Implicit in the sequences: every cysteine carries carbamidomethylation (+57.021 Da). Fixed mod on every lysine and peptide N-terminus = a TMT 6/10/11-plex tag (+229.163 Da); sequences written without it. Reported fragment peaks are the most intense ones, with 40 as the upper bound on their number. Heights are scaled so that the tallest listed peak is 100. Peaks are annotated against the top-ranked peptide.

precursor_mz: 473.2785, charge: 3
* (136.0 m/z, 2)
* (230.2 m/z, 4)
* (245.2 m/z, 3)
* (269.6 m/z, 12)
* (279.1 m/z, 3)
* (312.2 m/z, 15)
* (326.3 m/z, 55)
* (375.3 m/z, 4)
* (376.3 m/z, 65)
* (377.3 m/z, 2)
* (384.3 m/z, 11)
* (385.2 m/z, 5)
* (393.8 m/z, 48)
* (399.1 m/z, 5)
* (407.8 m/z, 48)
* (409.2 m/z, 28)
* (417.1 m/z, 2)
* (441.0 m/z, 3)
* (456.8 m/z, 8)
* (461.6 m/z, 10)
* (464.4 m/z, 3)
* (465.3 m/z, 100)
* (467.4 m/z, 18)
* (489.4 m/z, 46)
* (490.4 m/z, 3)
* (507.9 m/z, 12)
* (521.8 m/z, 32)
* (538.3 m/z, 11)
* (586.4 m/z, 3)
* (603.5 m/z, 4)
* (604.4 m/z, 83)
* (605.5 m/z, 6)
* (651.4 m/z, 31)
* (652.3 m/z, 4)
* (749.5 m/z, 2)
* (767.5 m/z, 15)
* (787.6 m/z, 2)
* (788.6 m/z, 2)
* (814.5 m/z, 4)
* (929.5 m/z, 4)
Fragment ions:
  465.3 b_6(2+)
  604.4 y_3
  376.3 y_1
  326.3 b_4(2+)
  407.8 b_5(2+)
  489.4 y_2
  521.8 b_7(2+)
  651.4 b_4
  467.4 prec-H2O(3+)
  767.5 y_4
  269.6 b_3(2+)
  538.3 b_3
  384.3 y_4(2+)
  605.5 y_3+i
  929.5 b_6
  375.3 y_4-H2O(2+)
  814.5 b_5
  652.3 b_4+i
  490.4 y_2+i
  586.4 y_3-H2O
  441.0 y_5(2+)
  245.2 y_2(2+)
  136.0 imm Y
  749.5 y_4-H2O
  377.3 y_1+i
Putative peptide: HGNLYDLK
Chance of being right: 99%
Elemental formula: C59[13C]8H106N14[15N]2O17; Theoretical neutral mass: 1416.8131 Da; Intensity explained: 79%; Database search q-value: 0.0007; Precursor neutral mass: 1416.814 Da; Residues whose order the peaks leave open: H1-N3

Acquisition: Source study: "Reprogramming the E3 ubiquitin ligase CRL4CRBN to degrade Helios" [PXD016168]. The origin of the sample is Homo sapiens. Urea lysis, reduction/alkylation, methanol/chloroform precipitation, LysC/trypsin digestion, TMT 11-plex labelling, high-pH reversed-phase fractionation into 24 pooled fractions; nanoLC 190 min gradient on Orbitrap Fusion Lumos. Sample details: run type: fraction series; strain: Jurkat; material: cells; health: T-cell acute lymphoblastic leukemia cell line; time: 4 hours; tmt channels: vehicle (DMSO) x3, ALV1 1 µM, ALV2 1 µM; fraction: 15. Protease for the digest: trypsin. The fragmentation method was CID, and the measurements were made on Orbitrap Fusion Lumos. Fragment masses are of low resolution, good to about 0.5 m/z.